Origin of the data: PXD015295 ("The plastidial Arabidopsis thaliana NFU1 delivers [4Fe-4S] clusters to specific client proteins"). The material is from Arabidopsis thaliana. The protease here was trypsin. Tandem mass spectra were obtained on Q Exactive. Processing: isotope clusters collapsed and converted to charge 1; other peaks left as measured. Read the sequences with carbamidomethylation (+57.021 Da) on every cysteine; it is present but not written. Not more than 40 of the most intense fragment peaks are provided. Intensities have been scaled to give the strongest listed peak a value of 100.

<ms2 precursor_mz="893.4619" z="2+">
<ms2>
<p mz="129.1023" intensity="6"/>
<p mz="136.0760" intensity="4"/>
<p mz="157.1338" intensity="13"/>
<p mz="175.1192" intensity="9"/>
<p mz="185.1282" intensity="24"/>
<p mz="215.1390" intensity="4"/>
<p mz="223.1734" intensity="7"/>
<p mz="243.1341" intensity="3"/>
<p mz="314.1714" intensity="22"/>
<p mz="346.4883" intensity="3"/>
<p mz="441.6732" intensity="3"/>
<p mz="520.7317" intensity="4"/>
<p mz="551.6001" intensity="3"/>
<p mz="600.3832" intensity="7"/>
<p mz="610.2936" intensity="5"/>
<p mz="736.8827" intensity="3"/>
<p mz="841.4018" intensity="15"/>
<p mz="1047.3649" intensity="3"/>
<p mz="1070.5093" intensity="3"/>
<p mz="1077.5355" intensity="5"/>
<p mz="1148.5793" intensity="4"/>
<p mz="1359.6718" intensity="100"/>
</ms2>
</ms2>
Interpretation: AIELPNAM(diox)ENAGAALIR
Probability correct: 0.40
Competing matches: another sequence or form (0.60)
Measured neutral mass: 1784.909 Da
Ions assigned: y13 at 1359.6718; b2 at 185.1282; b3 at 314.1714; a2 at 157.1338; y1 at 175.1192; y6 at 600.3832; y10 at 1077.5355; internal-IE-CO at 215.1390; y11 at 1148.5793; internal-IE at 243.1341; y14²⁺ at 736.8827